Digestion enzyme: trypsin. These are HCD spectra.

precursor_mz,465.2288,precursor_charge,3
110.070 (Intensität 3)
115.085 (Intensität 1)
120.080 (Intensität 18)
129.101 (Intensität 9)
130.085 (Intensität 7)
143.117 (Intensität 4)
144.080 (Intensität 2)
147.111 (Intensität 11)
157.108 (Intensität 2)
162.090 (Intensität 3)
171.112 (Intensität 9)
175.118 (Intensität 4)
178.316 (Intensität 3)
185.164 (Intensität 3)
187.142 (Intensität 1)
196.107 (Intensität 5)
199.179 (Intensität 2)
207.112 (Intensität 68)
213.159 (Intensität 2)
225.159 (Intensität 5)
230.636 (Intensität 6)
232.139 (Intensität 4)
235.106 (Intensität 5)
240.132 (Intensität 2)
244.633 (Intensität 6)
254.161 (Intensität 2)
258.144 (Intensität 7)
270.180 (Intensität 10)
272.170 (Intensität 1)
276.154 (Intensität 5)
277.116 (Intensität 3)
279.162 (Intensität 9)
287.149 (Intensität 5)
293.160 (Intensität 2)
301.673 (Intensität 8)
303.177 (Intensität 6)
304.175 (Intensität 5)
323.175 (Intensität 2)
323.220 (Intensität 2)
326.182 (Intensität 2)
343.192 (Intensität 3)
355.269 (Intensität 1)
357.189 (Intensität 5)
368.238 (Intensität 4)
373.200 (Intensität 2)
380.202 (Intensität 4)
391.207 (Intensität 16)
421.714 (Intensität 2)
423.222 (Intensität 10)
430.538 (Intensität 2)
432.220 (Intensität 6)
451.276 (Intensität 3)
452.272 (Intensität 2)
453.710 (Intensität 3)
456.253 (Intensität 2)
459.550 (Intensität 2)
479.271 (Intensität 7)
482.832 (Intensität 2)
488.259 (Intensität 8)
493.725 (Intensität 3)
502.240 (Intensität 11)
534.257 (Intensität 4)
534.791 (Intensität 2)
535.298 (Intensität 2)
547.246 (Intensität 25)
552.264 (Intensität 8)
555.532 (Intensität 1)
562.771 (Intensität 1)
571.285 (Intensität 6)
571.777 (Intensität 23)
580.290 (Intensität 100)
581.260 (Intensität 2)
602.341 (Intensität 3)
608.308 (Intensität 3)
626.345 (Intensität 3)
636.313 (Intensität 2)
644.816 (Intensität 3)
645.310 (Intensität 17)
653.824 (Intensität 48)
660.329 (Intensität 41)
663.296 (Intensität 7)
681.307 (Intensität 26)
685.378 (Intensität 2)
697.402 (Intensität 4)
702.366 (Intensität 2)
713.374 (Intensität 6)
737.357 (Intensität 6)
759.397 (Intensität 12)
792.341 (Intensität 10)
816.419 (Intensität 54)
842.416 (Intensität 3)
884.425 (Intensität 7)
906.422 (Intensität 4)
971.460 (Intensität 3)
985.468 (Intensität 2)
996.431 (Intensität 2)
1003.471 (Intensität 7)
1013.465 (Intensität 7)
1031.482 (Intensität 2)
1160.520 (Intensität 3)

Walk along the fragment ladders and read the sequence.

The 3+ precursor ion, m/z 465.2288, has neutral mass 1392.665 Da.

Here is the y series, read from the C-terminus and starting from water plus a proton (19.018):
y1 147.111: +128.093 = K
y2 276.154: +129.043 = E
y3 423.222: +147.068 = F
y4 552.264: +129.042 = E
y5 681.307: +129.043 = E
y7 906.422: +225.115 = a gap that fits P + Q (order open)
y8 1003.471: +97.049 = P
Subtract the last y ion from the whole peptide (MH+): 390.20 = a gap, not read here

We read the b series from the N-terminus, starting from a proton (1.007):
b2 235.106: +234.099 = a gap that fits A + Y, or F + S, or H + P (order open)
b3 391.207: +156.101 = R
b4 488.259: +97.052 = P
b6 713.374: +225.115 = a gap that fits P + Q (order open)
b7 842.416: +129.042 = E
b8 971.460: +129.044 = E
From: last b ion; to: whole peptide (MH+ - H2O); difference: 404.20 = a gap, not read here

Reading, N- to C-terminus: [234.099]RP[225.115]EEFEK (unresolved stretches are given as masses).

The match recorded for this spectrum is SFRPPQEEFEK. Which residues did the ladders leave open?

The gap of 234.099 is SF, calculated 234.100.
The gap of 225.115 is PQ, calculated 225.111.
Calculated mass 1392.667 Da; observed 1392.665 Da.

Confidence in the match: 99%
Annotated peaks: 147.111 = y1 +K, 276.154 = y2 +E, 423.222 = y3 +F, 552.264 = y4 +E, 681.307 = y5 +E, 906.422 = y7 +PQ, 453.710 = y7++, 1003.471 = y8 +P, 502.240 = y8++, 580.290 = y9++ +R, 653.824 = y10++ +F, 235.106 = b2 +SF, 391.207 = b3 +R, 196.107 = b3++, 488.259 = b4 +P, 244.633 = b4++, 293.160 = b5++ +P, 713.374 = b6 +Q, 357.189 = b6++, 842.416 = b7 +E, 421.714 = b7++, 971.460 = b8 +E, 129.101 = y1-H2O, 130.085 = y1-NH3, 258.144 = y2-H2O, 534.257 = y4-H2O, 663.296 = y5-H2O, 792.341 = y6-NH3, 985.468 = y8-H2O, 493.725 = y8-NH3++, 571.285 = y9-H2O++, 571.777 = y9-NH3++, 644.816 = y10-H2O++, 645.310 = y10-NH3++, 373.200 = b3-H2O, 207.112 = a2, 685.378 = a6, 459.550 = precursor-NH3+++, 254.161 = int. RP, 277.116 = int. EF, 304.175 = int. FR, 479.271 = int. RPPQ, 120.080 = immonium F
Looks chimeric with: IGVLDEQR/2 at m/z 465.26, with 171.112 = b2, 175.118 = y1, 270.180 = b3, 303.177 = y2, 432.220 = y3, 547.246 = y4, 660.329 = y5, 759.397 = y6, 816.419 = y7